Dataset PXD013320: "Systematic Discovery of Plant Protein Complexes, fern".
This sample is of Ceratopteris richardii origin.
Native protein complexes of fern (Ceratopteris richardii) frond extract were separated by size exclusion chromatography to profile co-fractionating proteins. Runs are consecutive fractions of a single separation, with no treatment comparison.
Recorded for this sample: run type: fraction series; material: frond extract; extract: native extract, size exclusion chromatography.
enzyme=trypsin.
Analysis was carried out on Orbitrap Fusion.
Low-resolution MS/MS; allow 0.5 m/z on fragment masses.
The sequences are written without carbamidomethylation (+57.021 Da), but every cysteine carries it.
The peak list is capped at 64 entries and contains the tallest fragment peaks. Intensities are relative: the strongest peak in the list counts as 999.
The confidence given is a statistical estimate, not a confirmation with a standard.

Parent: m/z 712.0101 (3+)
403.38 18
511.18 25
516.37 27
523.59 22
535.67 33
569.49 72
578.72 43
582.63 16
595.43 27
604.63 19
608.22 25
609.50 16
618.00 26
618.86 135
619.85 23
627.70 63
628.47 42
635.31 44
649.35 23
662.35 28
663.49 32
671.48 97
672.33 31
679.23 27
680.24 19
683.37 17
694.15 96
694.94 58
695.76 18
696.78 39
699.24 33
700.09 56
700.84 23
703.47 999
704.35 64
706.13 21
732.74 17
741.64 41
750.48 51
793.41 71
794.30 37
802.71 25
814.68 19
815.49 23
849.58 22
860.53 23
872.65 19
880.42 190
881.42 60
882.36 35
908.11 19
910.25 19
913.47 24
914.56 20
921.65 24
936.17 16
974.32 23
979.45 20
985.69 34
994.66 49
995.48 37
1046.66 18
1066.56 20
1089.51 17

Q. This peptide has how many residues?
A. 20 amino acid residues.

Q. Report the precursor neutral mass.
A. Neutral mass: 2133.008 Da; formula: (m/z − 1.00728) × 3.

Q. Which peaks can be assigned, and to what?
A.
ion	m/z
y5	635.31
y7	793.41
y8	880.42
y10	1066.56
b13 2+	671.48
b15 2+	750.48
b19 2+	994.66
b12-H2O 2+	618.86
y7 13C	794.30
y8 13C	881.42

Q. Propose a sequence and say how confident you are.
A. VAHIEQGGEFSVSSAEDMLK (0.99)

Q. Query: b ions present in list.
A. b13, b15 and b19.